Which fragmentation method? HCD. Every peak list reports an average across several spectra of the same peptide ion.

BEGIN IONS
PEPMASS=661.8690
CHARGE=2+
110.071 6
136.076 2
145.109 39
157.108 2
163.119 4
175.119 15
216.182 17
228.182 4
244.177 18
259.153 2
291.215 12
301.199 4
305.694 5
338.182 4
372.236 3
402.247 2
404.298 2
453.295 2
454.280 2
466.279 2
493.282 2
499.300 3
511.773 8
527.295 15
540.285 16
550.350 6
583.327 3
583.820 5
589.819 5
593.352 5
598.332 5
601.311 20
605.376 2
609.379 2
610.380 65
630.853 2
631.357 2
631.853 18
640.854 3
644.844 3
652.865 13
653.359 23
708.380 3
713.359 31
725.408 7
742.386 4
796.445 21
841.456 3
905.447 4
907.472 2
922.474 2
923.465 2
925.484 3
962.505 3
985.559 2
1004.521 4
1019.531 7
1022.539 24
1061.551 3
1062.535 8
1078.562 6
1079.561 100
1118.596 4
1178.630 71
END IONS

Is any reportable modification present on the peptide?
Yes. Modification list: an iTRAQ 4-plex tag on the N-terminus and an iTRAQ 4-plex tag on K7.

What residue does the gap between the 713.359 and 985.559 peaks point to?
The gap amounts to 272.200; the matching residue is lysine (K) with an iTRAQ 4-plex tag at residue mass 272.197.

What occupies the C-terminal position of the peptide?
Arginine, R.

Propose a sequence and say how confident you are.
{"[+144.1021]-VGPEADK[+144.1021]YR": 0.99}

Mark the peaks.
1079.561: y8
610.380: y3
145.109: whole tag
713.359: b6
1022.539: y7
653.359: prec-NH3 2+
796.445: y5
244.177: b1
216.182: a1
540.285: y8 2+
527.295: b4
175.119: y1
652.865: prec-H2O 2+
1062.535: y8-NH3
511.773: y7 2+
725.408: y4
593.352: y3-NH3
598.332: b5
301.199: b2
338.182: y2
1004.521: y7-H2O
708.380: y4-NH3
925.484: y6
499.300: a4
1061.551: y8-H2O
493.282: b7 2+
985.559: b7
157.108: y1-H2O
136.076: immonium Y
907.472: y6-H2O

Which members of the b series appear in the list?
b1, b2, b4, b5, b6 and b7.

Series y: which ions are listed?
y1, y2, y3, y4, y5, y6, y7 and y8.

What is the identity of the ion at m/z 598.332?
The signal at m/z 598.332 corresponds to b5, namely the first 5 residues (VGPEA), charge 1+.